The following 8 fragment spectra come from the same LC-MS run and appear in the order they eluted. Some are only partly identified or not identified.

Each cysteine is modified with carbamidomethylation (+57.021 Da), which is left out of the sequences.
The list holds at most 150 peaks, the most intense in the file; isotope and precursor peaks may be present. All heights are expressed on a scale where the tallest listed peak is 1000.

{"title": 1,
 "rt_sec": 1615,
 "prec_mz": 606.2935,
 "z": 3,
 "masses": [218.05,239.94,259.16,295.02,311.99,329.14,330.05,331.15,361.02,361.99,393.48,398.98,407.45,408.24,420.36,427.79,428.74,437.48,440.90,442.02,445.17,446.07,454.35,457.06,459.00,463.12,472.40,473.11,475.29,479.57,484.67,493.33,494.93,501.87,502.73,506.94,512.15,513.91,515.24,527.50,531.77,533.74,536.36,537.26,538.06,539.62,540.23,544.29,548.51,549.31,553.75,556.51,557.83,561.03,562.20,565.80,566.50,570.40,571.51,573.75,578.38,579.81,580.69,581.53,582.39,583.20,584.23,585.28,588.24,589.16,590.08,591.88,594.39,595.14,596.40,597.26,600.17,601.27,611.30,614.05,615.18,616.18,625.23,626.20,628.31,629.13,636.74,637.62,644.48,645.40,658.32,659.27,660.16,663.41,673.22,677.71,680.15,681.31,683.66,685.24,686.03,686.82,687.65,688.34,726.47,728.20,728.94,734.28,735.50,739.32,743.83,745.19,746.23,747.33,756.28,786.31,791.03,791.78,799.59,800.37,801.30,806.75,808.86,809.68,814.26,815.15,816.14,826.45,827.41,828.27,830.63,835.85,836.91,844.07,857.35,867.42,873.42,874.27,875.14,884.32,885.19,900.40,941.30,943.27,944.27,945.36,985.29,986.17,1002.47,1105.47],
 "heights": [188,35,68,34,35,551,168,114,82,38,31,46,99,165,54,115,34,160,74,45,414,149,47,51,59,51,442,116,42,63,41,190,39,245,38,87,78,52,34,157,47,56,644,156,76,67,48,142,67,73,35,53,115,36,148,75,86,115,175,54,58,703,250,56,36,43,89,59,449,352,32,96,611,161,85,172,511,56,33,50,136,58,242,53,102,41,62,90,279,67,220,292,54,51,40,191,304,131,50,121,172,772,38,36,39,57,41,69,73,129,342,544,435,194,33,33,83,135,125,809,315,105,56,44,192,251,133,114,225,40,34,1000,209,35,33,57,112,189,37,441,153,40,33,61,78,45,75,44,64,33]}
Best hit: RQ[Deamidated]AEEAEEQSNVNLAK
Confidence in the match: 50%
Lower-ranked matches: RQAEEAEEQSN[Deamidated]VNLAK (35%); other (15%)
The fragments leave the site open.
Annotated peaks under the best match:
  218.05 y2
  445.17 y4
  544.29 y5
  658.32 y6
  745.19 y7
  873.42 y8
  437.48 y8++
  1002.47 y9
  501.87 y9++
  566.50 y10++
  615.18 b5
  686.03 b6
  815.15 b7
  408.24 b7++
  944.27 b8
  472.40 b8++
  536.36 b9++
  686.82 b12++
  743.83 b13++
  800.37 b14++
  835.85 b15++
  329.14 a3
  600.17 precursor-H2O+++
  446.07 y4 13C
  616.18 b5 13C
  816.14 b7 13C
  945.36 b8 13C

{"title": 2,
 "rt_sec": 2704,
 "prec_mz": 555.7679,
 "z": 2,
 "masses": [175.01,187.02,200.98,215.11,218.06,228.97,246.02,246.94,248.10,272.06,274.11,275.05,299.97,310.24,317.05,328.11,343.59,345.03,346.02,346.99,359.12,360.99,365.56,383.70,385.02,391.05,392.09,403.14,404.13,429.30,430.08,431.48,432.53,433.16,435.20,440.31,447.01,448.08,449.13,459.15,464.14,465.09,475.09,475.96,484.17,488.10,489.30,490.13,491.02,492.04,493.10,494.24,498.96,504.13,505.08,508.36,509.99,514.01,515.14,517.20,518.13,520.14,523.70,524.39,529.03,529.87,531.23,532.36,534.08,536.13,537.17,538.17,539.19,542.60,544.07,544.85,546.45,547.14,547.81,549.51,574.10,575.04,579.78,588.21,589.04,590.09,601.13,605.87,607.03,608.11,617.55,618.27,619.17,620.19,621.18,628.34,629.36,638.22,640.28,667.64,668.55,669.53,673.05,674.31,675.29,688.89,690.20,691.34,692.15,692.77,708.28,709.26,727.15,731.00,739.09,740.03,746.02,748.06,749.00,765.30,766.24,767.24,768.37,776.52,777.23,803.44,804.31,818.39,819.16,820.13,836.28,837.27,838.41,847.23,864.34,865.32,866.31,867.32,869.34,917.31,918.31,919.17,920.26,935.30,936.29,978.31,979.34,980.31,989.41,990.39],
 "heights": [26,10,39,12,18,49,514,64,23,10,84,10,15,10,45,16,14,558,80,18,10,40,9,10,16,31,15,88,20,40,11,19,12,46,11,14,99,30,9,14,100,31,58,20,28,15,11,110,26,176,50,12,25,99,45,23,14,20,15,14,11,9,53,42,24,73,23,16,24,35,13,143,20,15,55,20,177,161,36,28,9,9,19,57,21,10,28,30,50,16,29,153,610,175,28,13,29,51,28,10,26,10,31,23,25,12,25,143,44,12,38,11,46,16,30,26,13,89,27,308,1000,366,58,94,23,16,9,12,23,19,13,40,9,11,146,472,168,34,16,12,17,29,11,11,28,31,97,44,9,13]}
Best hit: MNVFN[Deamidated]TEVR
Confidence in the match: 80%
Lower-ranked matches: other (20%)
Annotated peaks:
  175.01 y1
  274.11 y2
  403.14 y3
  504.13 y4
  619.17 y5
  766.24 y6
  865.32 y7
  979.34 y8
  490.13 y8++
  246.02 b2
  345.03 b3
  492.04 b4
  708.28 b6
  837.27 b7
  936.29 b8
  601.13 y5-H2O
  228.97 b2-NH3
  475.09 b4-NH3
  690.20 b6-H2O
  819.16 b7-H2O
  317.05 a3
  464.14 a4
  546.45 precursor-H2O++
  404.13 y3 13C
  475.96 b4-NH3 13C
  493.10 b4 13C
  505.08 y4 13C
  620.19 y5 13C
  709.26 b6 13C
  767.24 y6 13C
  838.41 b7 13C
  866.31 y7 13C
  980.31 y8 13C

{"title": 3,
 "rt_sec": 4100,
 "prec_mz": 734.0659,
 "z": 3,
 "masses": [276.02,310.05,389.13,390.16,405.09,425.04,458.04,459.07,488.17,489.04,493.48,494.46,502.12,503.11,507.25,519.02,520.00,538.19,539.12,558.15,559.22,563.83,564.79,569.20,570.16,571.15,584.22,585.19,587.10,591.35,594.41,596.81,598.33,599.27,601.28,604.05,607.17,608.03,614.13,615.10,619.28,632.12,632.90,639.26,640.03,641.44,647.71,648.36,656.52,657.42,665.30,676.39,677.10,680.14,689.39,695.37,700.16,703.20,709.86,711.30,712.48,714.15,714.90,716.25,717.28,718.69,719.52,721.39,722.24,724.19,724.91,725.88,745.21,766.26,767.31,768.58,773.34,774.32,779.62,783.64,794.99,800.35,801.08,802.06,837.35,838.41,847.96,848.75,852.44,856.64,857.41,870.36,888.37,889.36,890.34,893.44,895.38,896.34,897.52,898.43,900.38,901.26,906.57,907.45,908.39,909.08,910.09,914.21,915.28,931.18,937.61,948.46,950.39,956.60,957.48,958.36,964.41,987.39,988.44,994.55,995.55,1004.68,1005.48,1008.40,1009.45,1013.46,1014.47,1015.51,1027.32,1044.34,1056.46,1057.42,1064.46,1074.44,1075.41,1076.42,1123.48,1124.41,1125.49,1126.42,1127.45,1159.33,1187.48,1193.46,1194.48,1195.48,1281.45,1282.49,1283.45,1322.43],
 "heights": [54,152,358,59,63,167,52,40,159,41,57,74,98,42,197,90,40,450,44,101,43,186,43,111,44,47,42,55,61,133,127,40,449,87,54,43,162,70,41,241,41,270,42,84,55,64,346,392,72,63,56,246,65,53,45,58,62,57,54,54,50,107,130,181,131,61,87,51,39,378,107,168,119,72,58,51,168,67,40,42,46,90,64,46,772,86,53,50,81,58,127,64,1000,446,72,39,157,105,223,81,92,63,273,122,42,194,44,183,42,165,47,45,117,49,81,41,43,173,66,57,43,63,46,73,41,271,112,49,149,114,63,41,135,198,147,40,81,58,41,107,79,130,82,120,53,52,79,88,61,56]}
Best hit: VAGMAKPNMIISVN[Deamidated]GDLVTIR
Confidence in the match: 90%
Annotated peaks:
  389.13 y3
  488.17 y4
  601.28 y5
  773.34 y7
  888.37 y8
  987.39 y9
  1074.44 y10
  538.19 y10++
  1187.48 y11
  594.41 y11++
  558.15 b6
  900.38 b9
  507.25 b10++
  1126.42 b11
  563.83 b11++
  607.17 b12++
  800.35 b16++
  906.57 b18++
  870.36 y8-H2O
  598.33 b12-H2O++
  647.71 b13-H2O++
  897.52 b18-H2O++
  716.25 y6 or y13++
  1013.46 b10 or b20++
  390.16 y3 13C
  489.04 y4 13C
  559.22 b6 13C
  774.32 y7 13C
  889.36 y8 13C
  901.26 b9 13C
  988.44 y9 13C
  1075.41 y10 13C
  1127.45 b11 13C

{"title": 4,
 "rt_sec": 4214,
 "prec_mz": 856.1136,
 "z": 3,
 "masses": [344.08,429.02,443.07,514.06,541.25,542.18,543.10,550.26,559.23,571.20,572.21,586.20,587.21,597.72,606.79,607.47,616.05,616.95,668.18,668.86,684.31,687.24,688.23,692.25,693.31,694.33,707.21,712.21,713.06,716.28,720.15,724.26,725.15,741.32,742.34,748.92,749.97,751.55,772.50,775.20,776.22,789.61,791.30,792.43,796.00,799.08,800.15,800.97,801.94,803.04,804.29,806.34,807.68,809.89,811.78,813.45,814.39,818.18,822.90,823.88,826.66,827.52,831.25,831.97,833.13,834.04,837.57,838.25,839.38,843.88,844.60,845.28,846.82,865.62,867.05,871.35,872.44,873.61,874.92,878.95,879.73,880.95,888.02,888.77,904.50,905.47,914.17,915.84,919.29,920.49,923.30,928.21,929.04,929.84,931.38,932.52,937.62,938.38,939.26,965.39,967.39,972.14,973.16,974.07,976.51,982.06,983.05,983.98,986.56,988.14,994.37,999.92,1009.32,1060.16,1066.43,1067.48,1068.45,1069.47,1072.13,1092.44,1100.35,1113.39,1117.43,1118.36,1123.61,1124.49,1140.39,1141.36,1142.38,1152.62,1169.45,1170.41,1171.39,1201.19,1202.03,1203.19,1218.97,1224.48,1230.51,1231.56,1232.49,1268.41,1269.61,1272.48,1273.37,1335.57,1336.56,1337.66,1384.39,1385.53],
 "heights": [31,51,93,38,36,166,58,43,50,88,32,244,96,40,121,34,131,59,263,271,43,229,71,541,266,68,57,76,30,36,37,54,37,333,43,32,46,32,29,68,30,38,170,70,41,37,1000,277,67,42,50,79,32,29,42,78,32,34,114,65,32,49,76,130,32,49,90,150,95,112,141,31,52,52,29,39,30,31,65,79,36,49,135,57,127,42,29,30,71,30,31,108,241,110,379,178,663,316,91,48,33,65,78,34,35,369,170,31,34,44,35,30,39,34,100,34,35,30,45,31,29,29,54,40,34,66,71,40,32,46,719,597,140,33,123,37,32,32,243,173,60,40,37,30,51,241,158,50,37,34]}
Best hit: RSLLSGEETGSLPGNYLVPIYSGR with an M+1 precursor
Confidence in the match: 45%
Lower-ranked matches: other (55%)
Annotated peaks:
  692.25 y6
  791.30 y7
  904.50 y8
  1335.57 y12
  668.18 y12++
  1117.43 b11
  1230.51 b12
  616.05 b12++
  888.02 b17++
  937.62 b18++
  606.79 b12-H2O++
  586.20 a6
  741.32 b15-NH3++ or b15-H2O++
  693.31 y6 13C
  792.43 y7 13C
  905.47 y8 13C
  1118.36 b11 13C
  1231.56 b12 13C
  1336.56 y12 13C

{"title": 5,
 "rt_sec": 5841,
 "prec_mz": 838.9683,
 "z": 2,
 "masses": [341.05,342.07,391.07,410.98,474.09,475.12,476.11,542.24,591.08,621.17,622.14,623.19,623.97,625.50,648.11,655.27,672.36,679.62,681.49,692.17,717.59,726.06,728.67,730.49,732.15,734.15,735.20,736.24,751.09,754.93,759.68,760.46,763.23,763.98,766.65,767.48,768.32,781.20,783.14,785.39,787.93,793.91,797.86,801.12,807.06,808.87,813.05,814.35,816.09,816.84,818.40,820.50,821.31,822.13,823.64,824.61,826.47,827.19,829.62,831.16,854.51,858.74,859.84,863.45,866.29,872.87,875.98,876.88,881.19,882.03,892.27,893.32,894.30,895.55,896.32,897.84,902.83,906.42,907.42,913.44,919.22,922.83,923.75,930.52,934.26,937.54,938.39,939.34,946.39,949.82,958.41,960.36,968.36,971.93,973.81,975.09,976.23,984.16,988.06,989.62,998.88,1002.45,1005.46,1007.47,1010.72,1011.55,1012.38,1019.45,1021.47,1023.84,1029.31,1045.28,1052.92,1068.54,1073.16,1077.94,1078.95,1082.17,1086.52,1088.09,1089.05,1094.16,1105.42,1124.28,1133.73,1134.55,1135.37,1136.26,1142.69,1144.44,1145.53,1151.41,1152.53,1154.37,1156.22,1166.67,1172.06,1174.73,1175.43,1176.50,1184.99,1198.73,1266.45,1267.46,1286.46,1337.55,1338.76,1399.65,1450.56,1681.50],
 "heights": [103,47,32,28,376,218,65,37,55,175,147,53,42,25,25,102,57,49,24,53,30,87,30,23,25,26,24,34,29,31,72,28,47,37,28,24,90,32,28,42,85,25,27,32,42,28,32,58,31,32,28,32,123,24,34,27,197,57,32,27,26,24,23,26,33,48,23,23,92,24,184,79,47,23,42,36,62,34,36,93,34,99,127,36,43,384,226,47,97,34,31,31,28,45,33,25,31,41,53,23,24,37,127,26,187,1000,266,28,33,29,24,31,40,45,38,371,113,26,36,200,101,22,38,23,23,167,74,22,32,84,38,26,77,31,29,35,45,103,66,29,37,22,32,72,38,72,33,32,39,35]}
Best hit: ILLANFLAQ[Deamidated]TEALMK
Confidence in the match: 90%
Annotated peaks:
  391.07 y3
  692.17 y6
  821.31 y7
  892.27 y8
  1005.46 y9
  1152.53 y10
  1337.55 y12
  726.06 y13++
  672.36 b6
  785.39 b7
  1086.52 b10
  1399.65 b13
  1134.55 y10-H2O
  655.27 b6-NH3
  768.32 b7-NH3
  1068.54 b10-H2O
  822.13 y7 13C
  893.32 y8 13C
  1135.37 y10-H2O 13C

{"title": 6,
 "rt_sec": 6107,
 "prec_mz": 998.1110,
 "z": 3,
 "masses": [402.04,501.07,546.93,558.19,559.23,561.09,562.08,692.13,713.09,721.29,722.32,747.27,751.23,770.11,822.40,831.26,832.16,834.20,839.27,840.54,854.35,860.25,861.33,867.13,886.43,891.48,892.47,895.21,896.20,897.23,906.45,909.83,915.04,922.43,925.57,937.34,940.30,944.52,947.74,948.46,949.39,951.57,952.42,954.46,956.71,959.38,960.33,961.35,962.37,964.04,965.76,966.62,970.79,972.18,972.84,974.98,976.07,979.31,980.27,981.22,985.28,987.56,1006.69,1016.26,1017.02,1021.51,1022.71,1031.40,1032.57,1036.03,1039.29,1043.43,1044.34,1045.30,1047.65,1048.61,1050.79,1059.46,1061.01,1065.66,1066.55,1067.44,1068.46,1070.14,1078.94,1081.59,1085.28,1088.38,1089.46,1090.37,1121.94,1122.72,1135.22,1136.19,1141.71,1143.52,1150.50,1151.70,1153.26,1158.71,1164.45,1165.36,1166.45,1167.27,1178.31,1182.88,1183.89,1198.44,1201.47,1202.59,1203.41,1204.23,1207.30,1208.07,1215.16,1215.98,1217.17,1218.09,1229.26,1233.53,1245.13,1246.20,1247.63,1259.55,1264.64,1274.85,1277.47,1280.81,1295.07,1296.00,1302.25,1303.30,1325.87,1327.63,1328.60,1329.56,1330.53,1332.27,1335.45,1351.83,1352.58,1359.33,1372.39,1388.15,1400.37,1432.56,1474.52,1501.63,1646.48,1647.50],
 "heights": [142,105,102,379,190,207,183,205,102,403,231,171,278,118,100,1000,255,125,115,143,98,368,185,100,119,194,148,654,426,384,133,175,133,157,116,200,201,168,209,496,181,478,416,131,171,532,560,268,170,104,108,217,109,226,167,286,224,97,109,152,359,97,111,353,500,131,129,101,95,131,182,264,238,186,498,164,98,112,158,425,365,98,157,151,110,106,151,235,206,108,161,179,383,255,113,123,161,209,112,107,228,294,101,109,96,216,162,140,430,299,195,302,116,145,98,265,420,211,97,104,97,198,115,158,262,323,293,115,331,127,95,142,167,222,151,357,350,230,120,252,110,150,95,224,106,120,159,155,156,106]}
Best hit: EGSGGGGGMDDIFSHIFGGGLFGFMGNQSR with an M+1 precursor
Confidence in the match: 75%
Lower-ranked matches: other (25%)
Annotated peaks:
  561.09 y5
  839.27 y7
  1043.43 y9
  1327.63 y13
  1474.52 y14
  906.45 y17++
  980.27 y18++
  1151.70 y21++
  1217.17 y22++
  974.98 b21++
  1150.50 b24++
  1328.60 y13 13C

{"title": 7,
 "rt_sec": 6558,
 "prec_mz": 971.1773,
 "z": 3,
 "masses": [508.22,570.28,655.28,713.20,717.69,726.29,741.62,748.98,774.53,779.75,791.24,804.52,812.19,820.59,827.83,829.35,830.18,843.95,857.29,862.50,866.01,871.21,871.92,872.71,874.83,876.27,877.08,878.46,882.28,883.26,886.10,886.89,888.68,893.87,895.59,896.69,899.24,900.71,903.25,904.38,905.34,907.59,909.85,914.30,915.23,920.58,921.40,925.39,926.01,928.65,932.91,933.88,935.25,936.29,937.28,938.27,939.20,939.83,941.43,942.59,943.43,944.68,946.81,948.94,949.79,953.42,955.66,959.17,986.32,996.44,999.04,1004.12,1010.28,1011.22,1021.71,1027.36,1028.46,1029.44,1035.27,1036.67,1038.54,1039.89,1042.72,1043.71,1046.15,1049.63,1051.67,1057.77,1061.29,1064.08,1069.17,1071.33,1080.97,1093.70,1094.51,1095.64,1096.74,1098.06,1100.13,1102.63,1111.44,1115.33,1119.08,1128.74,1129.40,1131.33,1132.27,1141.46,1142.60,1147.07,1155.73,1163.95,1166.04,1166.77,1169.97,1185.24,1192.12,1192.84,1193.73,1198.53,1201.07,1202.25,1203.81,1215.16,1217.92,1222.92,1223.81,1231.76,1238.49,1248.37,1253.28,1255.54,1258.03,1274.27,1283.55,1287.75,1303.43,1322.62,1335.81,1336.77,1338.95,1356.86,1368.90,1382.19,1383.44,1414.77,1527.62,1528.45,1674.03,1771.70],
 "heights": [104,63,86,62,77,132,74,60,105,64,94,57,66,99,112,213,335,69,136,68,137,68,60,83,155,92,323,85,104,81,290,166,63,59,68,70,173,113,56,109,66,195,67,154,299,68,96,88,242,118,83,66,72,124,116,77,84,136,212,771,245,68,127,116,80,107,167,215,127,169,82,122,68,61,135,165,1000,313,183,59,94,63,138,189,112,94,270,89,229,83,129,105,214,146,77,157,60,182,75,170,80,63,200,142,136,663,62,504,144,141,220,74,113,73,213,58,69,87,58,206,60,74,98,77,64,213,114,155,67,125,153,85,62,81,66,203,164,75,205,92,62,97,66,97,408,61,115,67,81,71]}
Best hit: IQLINN[Deamidated]MLDKVNEMIIGGGMAFTFLK
Confidence in the match: 45%
Lower-ranked matches: IQLIN[Deamidated]NMLDKVNEMIIGGGMAFTFLK (30%); IQLINNMLDKVN[Deamidated]EMIIGGGMAFTFLK (20%)
The fragments leave the site open.
Annotated peaks under the best match:
  508.22 y4
  655.28 y5
  726.29 y6
  857.29 y7
  914.30 y8
  1028.46 y10
  1141.46 y11
  928.65 y17++
  986.32 y18++
  1042.72 y19++
  1222.92 y22++
  1335.81 y24++
  941.43 b8
  1283.55 b11
  829.35 b14++
  886.10 b15++
  942.59 b16++
  1093.70 b20++
  1253.28 b23++
  1383.44 b25++
  953.42 y9-H2O
  1038.54 b9-H2O
  877.08 b15-H2O++
  1029.44 y10 13C
  1142.60 y11 13C

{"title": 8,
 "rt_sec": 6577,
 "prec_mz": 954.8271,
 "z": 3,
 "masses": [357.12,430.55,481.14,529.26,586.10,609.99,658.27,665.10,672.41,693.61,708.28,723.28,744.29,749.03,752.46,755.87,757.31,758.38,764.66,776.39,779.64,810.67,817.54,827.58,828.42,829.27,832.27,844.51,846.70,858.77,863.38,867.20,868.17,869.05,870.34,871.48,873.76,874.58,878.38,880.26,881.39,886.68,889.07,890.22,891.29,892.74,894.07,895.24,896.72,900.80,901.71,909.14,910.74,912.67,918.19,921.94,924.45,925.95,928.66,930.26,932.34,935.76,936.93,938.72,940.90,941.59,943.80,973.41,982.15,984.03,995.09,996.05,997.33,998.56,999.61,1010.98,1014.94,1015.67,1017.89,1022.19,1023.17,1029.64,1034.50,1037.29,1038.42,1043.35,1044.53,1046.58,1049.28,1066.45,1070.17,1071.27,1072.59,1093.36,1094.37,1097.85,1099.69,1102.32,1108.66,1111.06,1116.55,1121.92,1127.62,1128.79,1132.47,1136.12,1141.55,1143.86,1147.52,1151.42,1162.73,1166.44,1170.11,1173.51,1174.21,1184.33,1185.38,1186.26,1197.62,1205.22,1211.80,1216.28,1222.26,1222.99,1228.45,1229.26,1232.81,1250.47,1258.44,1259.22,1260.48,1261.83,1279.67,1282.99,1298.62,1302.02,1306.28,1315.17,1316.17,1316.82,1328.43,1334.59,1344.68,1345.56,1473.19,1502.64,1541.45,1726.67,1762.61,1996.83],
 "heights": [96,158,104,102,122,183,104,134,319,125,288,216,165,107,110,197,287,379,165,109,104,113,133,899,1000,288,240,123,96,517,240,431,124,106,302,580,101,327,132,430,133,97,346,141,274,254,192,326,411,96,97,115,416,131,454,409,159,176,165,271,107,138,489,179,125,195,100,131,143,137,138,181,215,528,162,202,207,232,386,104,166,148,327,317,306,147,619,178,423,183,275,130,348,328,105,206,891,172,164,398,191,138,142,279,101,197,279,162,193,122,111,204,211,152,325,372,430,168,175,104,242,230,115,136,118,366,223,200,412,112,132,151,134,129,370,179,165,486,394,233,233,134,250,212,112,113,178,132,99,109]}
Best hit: LQGTHYSVQSDIWSMGLSLVELAIGR with an M+2 precursor
Confidence in the match: 99%
Annotated peaks:
  529.26 y5
  658.27 y6
  757.31 y7
  870.34 y8
  1127.62 y11
  880.26 y16++
  1162.73 y21++
  758.38 b13++
  867.20 b15++
  996.05 b18++
  1102.32 b20++
  1315.17 b24++
  1258.44 b23++ or y12

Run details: Protease for the digest: trypsin. How were the ions fragmented? By CID. Fragments were measured at unit resolution, so match them within 0.5 m/z.